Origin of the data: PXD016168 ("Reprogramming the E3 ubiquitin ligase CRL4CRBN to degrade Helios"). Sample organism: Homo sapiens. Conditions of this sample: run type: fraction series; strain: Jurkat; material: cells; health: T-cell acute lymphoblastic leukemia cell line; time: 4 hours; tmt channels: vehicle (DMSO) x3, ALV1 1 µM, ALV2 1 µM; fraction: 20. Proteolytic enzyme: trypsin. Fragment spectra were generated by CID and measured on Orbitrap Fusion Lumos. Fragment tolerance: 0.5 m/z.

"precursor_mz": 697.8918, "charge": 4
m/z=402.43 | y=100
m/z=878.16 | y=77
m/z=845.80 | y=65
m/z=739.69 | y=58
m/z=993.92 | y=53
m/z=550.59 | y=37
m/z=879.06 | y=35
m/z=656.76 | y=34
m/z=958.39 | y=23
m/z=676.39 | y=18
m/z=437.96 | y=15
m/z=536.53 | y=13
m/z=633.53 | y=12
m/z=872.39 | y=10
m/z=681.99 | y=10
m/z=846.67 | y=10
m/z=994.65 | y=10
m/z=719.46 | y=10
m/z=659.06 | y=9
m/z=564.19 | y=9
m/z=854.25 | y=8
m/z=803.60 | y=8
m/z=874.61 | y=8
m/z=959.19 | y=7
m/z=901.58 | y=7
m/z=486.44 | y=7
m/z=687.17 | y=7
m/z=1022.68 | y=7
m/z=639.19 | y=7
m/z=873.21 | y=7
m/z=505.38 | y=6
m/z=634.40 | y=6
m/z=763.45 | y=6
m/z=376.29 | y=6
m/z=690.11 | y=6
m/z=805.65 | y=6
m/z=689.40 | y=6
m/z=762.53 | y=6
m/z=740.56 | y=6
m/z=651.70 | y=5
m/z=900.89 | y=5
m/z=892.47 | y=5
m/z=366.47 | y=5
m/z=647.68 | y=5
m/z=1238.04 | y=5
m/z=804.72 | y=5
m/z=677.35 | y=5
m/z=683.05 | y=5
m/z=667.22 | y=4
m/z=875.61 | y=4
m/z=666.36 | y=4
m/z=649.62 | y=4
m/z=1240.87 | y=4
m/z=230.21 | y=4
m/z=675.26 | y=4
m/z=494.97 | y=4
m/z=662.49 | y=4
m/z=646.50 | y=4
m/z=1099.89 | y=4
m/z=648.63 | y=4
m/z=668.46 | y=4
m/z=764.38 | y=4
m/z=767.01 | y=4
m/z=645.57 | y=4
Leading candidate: [+229.1629]-K[+229.1629]TDAPQPDVK[+229.1629]EEEEEK[+229.1629], probability 0.99
Modified residues: a TMT 6/10/11-plex tag on the N-terminus, a TMT 6/10/11-plex tag on K1, a TMT 6/10/11-plex tag on K10 and a TMT 6/10/11-plex tag on K16 | Calculated monoisotopic mass: 2787.5313 Da | Bonds covered: 10 of 15 | From protein: Calnexin (CANX, P27824) | Location: 516-531 | Protein's organism: Homo sapiens | Stretches of unproven order: K1-D3, P7-D8, V9-E11
Annotated peaks:
m/z=402.43 | y=100 | label=b(3)^2
m/z=878.16 | y=77 | label=unknown
m/z=845.80 | y=65 | label=y(10)^2
m/z=739.69 | y=58 | label=y(8)^2
m/z=993.92 | y=53 | label=y(13)^2
m/z=550.59 | y=37 | label=b(6)^2
m/z=879.06 | y=35 | label=unknown
m/z=656.76 | y=34 | label=b(8)^2
m/z=958.39 | y=23 | label=y(12)^2
m/z=676.39 | y=18 | label=b(12)^3
m/z=437.96 | y=15 | label=b(4)^2
m/z=536.53 | y=13 | label=unknown
m/z=633.53 | y=12 | label=unknown
m/z=872.39 | y=10 | label=unknown
m/z=681.99 | y=10 | label=unknown
m/z=846.67 | y=10 | label=unknown
m/z=994.65 | y=10 | label=unknown
m/z=719.46 | y=10 | label=b(13)^3
m/z=659.06 | y=9 | label=unknown
m/z=564.19 | y=9 | label=y(10)^3
m/z=854.25 | y=8 | label=unknown
m/z=803.60 | y=8 | label=b(3)
m/z=874.61 | y=8 | label=b(4)
m/z=959.19 | y=7 | label=unknown
m/z=901.58 | y=7 | label=unknown
m/z=486.44 | y=7 | label=b(5)^2
m/z=687.17 | y=7 | label=unknown
m/z=1022.68 | y=7 | label=unknown
m/z=639.19 | y=7 | label=unknown
m/z=873.21 | y=7 | label=unknown
m/z=505.38 | y=6 | label=y(2)
m/z=634.40 | y=6 | label=unknown
m/z=763.45 | y=6 | label=y(4)
m/z=376.29 | y=6 | label=y(1)
m/z=690.11 | y=6 | label=unknown
m/z=805.65 | y=6 | label=unknown
m/z=689.40 | y=6 | label=unknown
m/z=762.53 | y=6 | label=unknown
m/z=740.56 | y=6 | label=unknown
m/z=651.70 | y=5 | label=unknown
m/z=900.89 | y=5 | label=unknown
m/z=892.47 | y=5 | label=y(5)
m/z=366.47 | y=5 | label=unknown
m/z=647.68 | y=5 | label=unknown
m/z=1238.04 | y=5 | label=unknown
m/z=804.72 | y=5 | label=b(3) M+1
m/z=677.35 | y=5 | label=unknown
m/z=683.05 | y=5 | label=unknown
m/z=667.22 | y=4 | label=unknown
m/z=875.61 | y=4 | label=b(4) M+1
m/z=666.36 | y=4 | label=unknown
m/z=649.62 | y=4 | label=unknown
m/z=1240.87 | y=4 | label=unknown
m/z=230.21 | y=4 | label=unknown
m/z=675.26 | y=4 | label=unknown
m/z=494.97 | y=4 | label=unknown
m/z=662.49 | y=4 | label=unknown
m/z=646.50 | y=4 | label=unknown
m/z=1099.89 | y=4 | label=unknown
m/z=648.63 | y=4 | label=unknown
m/z=668.46 | y=4 | label=unknown
m/z=764.38 | y=4 | label=y(4) M+1
m/z=767.01 | y=4 | label=unknown
m/z=645.57 | y=4 | label=unknown